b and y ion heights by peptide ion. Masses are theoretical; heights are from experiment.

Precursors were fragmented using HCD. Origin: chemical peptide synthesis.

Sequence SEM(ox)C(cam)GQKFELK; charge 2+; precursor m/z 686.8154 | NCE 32
147.113: 1.000 = y1
260.197: 0.930 = y2
578.778: 0.700 = y9++
217.082: 0.510 = b2
849.483: 0.470 = y7
1009.514: 0.470 = y8
1113.434: 0.310 = b9
536.308: 0.260 = y4
664.403: 0.220 = y5
364.117: 0.210 = b3
389.239: 0.170 = y3
1156.549: 0.160 = y9
643.299: 0.140 = y10++
709.228: 0.140 = b6
1226.518: 0.120 = b10
505.260: 0.110 = y8++
984.391: 0.110 = b8
837.323: 0.050 = b7

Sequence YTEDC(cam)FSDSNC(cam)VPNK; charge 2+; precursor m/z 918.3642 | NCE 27
358.208: 1.000 = y3
1020.441: 0.280 = y9
1167.510: 0.190 = y10
1442.568: 0.120 = y12
265.118: 0.100 = b2
933.409: 0.100 = y8
1327.541: 0.100 = y11
818.383: 0.090 = y7
457.277: 0.080 = y4
509.188: 0.080 = b4
1571.610: 0.070 = y13
261.156: 0.060 = y2
1478.520: 0.060 = b12
617.308: 0.040 = y5
669.218: 0.040 = b5
731.350: 0.040 = y6
147.113: 0.030 = y1
816.287: 0.030 = b6
1018.346: 0.030 = b8
1379.451: 0.030 = b11
394.161: 0.020 = b3
664.274: 0.020 = y11++
786.309: 0.020 = y13++
836.833: 0.020 = y14++
903.319: 0.020 = b7
1105.378: 0.020 = b9
1219.421: 0.010 = b10

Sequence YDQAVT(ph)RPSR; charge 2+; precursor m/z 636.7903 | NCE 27
359.204: 1.000 = y3
497.745: 0.740 = y8++
515.305: 0.600 = y4
914.377: 0.530 = b7
478.193: 0.270 = b4
555.259: 0.260 = y9++
696.319: 0.260 = y5
407.156: 0.240 = b3
175.119: 0.220 = y1
866.424: 0.210 = y7
795.387: 0.160 = y6
279.098: 0.120 = b2
433.716: 0.080 = y7++

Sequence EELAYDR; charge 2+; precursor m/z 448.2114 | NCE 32
524.246: 1.000 = y4
453.209: 0.710 = y3
637.330: 0.550 = y5
175.119: 0.380 = y1
290.146: 0.200 = y2
259.092: 0.170 = b2
766.373: 0.040 = y6
319.169: 0.010 = y5++
372.177: 0.010 = b3

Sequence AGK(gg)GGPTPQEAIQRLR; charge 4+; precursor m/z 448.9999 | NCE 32
555.823: 1.000 = y9++
507.296: 0.250 = y8++
370.884: 0.170 = y9+++
443.267: 0.150 = y7++
711.894: 0.100 = y13++
485.247: 0.080 = b5
378.746: 0.070 = y6++
175.119: 0.060 = y1
606.346: 0.060 = y10++
683.347: 0.050 = b7
428.225: 0.040 = b4
654.873: 0.040 = y11++
129.066: 0.030 = b2
288.203: 0.020 = y2
291.653: 0.020 = b6++
342.177: 0.010 = b7++
572.363: 0.010 = y4
582.299: 0.010 = b6
756.484: 0.010 = y6
885.526: 0.010 = y7

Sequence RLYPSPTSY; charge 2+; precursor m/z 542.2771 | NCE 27
617.341: 1.000 = b5
815.441: 0.590 = b7
269.113: 0.530 = y2
182.081: 0.470 = y1
902.473: 0.360 = b8
433.256: 0.300 = b3
467.214: 0.230 = y4
651.298: 0.080 = y6
408.224: 0.050 = b7++
270.192: 0.040 = b2
530.309: 0.040 = b4
309.174: 0.030 = b5++
451.740: 0.030 = b8++
357.700: 0.020 = b6++
370.161: 0.020 = y3
554.246: 0.020 = y5
265.658: 0.010 = b4++
814.362: 0.010 = y7

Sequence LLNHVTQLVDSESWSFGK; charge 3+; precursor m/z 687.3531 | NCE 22
1042.448: 1.000 = y9
460.272: 0.629 = b8++
919.536: 0.546 = b8
711.346: 0.371 = y6
806.452: 0.340 = b7
509.806: 0.299 = b9++
927.421: 0.247 = y8
567.319: 0.217 = b10++
1141.516: 0.196 = y10
403.730: 0.186 = b7++
438.235: 0.144 = y4
624.314: 0.134 = y5
840.389: 0.134 = y7
1018.604: 0.113 = b9
204.134: 0.103 = y2
675.357: 0.093 = b12++
351.203: 0.082 = y3
610.835: 0.082 = b11++
571.262: 0.072 = y10++
678.393: 0.052 = b6
718.873: 0.052 = b13++
521.727: 0.041 = y9++
577.346: 0.041 = b5
1133.631: 0.041 = b10
147.113: 0.031 = y1
917.442: 0.031 = y16++
1254.600: 0.031 = y11
227.175: 0.021 = b2
464.214: 0.010 = y8++

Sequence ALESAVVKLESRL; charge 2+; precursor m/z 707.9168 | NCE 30
844.525: 1.000 = y7
745.457: 0.750 = y6
615.856: 0.700 = y11++
551.335: 0.580 = y10++
943.594: 0.530 = y8
617.362: 0.520 = y5
185.128: 0.440 = b2
375.235: 0.370 = y3
1101.663: 0.370 = y10
571.309: 0.340 = b6
472.240: 0.290 = b5
642.370: 0.270 = b12++
504.278: 0.260 = y4
1230.705: 0.260 = y11
1014.631: 0.230 = y9
314.171: 0.210 = b3
672.398: 0.210 = y12++
401.203: 0.120 = b4
1040.599: 0.120 = b10
507.819: 0.110 = y9++
670.377: 0.110 = b7
911.556: 0.070 = b9
472.300: 0.050 = y8++
373.232: 0.040 = y6++
288.203: 0.030 = y2
422.766: 0.030 = y7++

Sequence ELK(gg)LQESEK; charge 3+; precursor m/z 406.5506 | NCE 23
492.230: 1.000 = y4
620.289: 0.480 = y5
363.187: 0.350 = y3
488.259: 0.330 = y7++
147.113: 0.140 = y1
310.648: 0.120 = y5++
367.190: 0.100 = y6++
485.272: 0.100 = b3
733.373: 0.090 = y6
544.801: 0.080 = y8++
243.134: 0.050 = b2
276.155: 0.050 = y2

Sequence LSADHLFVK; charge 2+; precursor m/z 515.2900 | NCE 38
524.246: 1.000 = b5
147.113: 0.690 = y1
393.250: 0.360 = y3
916.489: 0.340 = y8
506.334: 0.300 = y4
246.181: 0.260 = y2
637.330: 0.230 = b6
201.123: 0.220 = b2
458.748: 0.220 = y8++
758.420: 0.180 = y6
829.457: 0.180 = y7
784.399: 0.110 = b7
379.713: 0.100 = y6++
415.232: 0.100 = y7++
322.200: 0.090 = y5++
387.187: 0.020 = b4
883.467: 0.010 = b8